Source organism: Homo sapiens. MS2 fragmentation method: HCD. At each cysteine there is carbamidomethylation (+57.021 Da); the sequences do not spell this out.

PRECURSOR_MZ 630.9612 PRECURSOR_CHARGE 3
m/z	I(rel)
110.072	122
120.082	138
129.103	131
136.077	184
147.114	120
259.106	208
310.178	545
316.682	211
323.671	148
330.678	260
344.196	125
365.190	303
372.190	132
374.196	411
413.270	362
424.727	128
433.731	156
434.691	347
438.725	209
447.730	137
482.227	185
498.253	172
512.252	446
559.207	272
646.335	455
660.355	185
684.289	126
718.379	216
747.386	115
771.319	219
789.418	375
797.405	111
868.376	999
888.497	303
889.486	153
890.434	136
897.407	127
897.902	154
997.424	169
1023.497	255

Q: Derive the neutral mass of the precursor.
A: 1889.862 Da, calculated as (m/z − 1.00728) × 3.

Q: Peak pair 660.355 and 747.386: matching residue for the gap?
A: The difference is 87.031, which corresponds to serine (S), residue mass 87.032.

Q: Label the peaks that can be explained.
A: 868.376 = y8; 310.178 = y2; 512.252 = b10²⁺; 374.196 = b8²⁺; 434.691 = y8²⁺; 365.190 = b8-H2O²⁺; 559.207 = int PSSDGD; 330.678 = b7²⁺; 1023.497 = b10; 771.319 = y7; 438.725 = b9-H2O²⁺; 660.355 = b7; 482.227 = y4; 136.077 = imm. Y; 997.424 = y9; 897.902 = y17²⁺ isotope; 120.082 = imm. F; 447.730 = b9²⁺; 129.103 = y1-H2O; 897.407 = y17²⁺; 684.289 = y6; 110.072 = imm. H; 147.114 = y1; 747.386 = b8

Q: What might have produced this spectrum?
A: PPTLGGHSFEPSSDGDYK, 0.99

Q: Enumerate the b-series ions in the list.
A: b7, b8, b9 and b10.

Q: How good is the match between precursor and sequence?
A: The mass error is +9.8 ppm, as the calculated m/z is 630.9550.

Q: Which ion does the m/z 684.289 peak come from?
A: The annotation at m/z 684.289 is y6, which stands for the last 6 residues (SDGDYK), charge 1+.

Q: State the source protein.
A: Homeobox protein aristaless-like 3 (ALX3, O95076), residues 304 to 321.